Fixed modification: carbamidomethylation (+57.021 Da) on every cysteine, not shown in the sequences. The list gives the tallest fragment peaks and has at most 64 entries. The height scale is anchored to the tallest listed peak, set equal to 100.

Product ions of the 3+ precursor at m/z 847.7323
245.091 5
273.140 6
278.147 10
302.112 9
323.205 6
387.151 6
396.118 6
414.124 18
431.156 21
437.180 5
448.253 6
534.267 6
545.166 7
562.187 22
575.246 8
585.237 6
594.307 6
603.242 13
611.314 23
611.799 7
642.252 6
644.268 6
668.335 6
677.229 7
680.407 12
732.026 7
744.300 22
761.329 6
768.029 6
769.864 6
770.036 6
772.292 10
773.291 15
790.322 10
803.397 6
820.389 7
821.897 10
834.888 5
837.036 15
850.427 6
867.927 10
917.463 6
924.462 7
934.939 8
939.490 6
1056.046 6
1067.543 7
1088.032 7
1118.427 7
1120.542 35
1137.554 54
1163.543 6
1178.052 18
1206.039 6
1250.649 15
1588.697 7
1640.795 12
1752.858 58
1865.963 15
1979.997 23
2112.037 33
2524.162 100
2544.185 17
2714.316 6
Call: WDEMNILTTYHPADKDYGLMK
P(correct): 99%
Modifications: none | Share of listed intensity explained: 39% | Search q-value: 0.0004 | Residues whose order the peaks leave open: T9-H11, P12-D16, G18-K21
Interpreted peaks: 302.112 -> b2; 431.156 -> b3; 448.253 -> y4; 562.187 -> b4; 594.307 -> y5-17; 611.314 -> y5; 769.864 -> y13(2+); 772.292 -> b6-17; 820.389 -> y14(2+); 867.927 -> y15-18(2+); 924.462 -> y16-18(2+); 1120.542 -> y19(2+); 1137.554 -> y10; 1178.052 -> y20(2+); 1752.858 -> y15; 1865.963 -> y16; 1979.997 -> y17

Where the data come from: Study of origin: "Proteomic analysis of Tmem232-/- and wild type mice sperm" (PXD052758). The analysed material came from Mus musculus. Proteins were digested with trypsin. The experiment used timsTOF Pro as its mass spectrometer. Charge deconvolution was applied to those fragments whose charge was readable.